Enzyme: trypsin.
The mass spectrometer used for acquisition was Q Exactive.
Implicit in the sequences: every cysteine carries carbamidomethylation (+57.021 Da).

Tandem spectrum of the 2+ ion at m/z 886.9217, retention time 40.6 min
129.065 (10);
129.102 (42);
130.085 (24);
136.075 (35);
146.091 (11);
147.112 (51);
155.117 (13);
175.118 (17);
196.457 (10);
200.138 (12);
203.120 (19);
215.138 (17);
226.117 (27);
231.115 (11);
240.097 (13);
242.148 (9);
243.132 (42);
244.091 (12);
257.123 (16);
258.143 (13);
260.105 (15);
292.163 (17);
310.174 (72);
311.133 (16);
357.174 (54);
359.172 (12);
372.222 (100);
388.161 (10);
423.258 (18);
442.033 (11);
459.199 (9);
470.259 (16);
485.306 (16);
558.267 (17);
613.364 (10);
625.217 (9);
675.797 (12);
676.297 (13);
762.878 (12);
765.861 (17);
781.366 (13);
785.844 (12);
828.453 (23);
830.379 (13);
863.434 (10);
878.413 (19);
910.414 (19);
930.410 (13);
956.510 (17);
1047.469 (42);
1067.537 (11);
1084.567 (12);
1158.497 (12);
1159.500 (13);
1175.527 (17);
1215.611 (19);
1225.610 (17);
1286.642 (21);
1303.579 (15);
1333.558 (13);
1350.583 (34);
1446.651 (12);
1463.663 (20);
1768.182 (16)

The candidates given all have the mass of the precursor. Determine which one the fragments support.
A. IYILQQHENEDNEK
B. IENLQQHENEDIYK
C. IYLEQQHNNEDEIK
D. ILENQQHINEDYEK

IENLQQHENEDIYK, candidate B. The counts of b and y ions that match are 2 for A, 17 for B, 2 for C and 8 for D.

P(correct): 0.90
Marked peaks: 147.112 = y1+, 310.174 = y2+, 423.258 = y3+, 781.366 = y6+, 910.414 = y7+, 1047.469 = y8+, 1175.527 = y9+, 1303.579 = y10+, 765.861 = y12++, 830.379 = y13++, 243.132 = b2+, 357.174 = b3+, 470.259 = b4+, 863.434 = b7+, 1350.583 = b11+, 675.797 = b11++, 1463.663 = b12+, 129.102 = y1-H2O+, 130.085 = y1-NH3+, 292.163 = y2-H2O+, 1158.497 = y9-NH3+, 1333.558 = b11-NH3+, 1446.651 = b12-NH3+, 215.138 = a2+, 878.413 = precursor-NH3++, 242.148 = internal LQ, 244.091 = internal EN, 257.123 = internal QQ, 136.075 = imm(Y), 676.297 = b11++ 13C, 1159.500 = y9-NH3+ 13C